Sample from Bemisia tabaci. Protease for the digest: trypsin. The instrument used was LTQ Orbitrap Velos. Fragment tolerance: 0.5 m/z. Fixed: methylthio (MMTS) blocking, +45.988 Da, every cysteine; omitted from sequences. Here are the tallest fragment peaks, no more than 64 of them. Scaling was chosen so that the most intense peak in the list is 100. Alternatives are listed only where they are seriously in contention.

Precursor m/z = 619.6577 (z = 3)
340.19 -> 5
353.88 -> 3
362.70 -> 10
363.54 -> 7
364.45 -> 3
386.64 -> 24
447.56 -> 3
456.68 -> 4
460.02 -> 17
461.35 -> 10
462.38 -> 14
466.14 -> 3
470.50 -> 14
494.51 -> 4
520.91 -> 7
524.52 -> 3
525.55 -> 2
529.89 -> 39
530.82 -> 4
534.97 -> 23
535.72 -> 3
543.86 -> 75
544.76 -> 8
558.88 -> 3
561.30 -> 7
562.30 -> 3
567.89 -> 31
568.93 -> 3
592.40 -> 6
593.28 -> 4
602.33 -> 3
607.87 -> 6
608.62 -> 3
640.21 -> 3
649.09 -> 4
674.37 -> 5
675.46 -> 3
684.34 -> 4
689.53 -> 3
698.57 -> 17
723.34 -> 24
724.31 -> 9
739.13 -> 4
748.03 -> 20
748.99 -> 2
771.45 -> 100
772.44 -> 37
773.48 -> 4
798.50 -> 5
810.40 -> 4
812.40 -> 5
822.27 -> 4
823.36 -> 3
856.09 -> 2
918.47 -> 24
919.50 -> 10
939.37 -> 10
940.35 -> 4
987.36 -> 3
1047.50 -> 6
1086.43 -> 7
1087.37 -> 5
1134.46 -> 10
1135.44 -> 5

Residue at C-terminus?
Lysine, symbol K.

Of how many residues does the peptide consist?
It contains 17 residues.

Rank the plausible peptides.
GHMIQGVSEFPLVVTDK (near certain)

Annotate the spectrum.
462.38  y4
561.30  y5 +V
674.37  y6 +L
771.45  y7 +P
918.47  y8 +F
460.02  y8++
1047.50  y9 +E
1134.46  y10 +S
567.89  y10++
723.34  b7
810.40  b8 +S
939.37  b9 +E
470.50  b9++
1086.43  b10 +F
543.86  b10++
592.40  b11++ +P
698.57  b13++ +LV
748.03  b14++ +V
798.50  b15++ +T
856.09  b16++ +D
461.35  b9-H2O++
534.97  b10-H2O++
562.30  y5 13C
675.46  y6 13C
724.31  b7 13C
772.44  y7 13C
919.50  y8 13C
940.35  b9 13C
1087.37  b10 13C
1135.44  y10 13C

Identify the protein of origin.
Large ribosomal subunit protein uL4 C-terminal domain-containing protein (BEMITA_LOCUS12542, A0A9P0C6V3), residues 143 to 159.

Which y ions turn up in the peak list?
y4, y5, y6, y7, y8, y9 and y10.

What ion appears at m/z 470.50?
What appears at m/z 470.50 is b9++, namely the first 9 residues (GHMIQGVSE), charge 2+.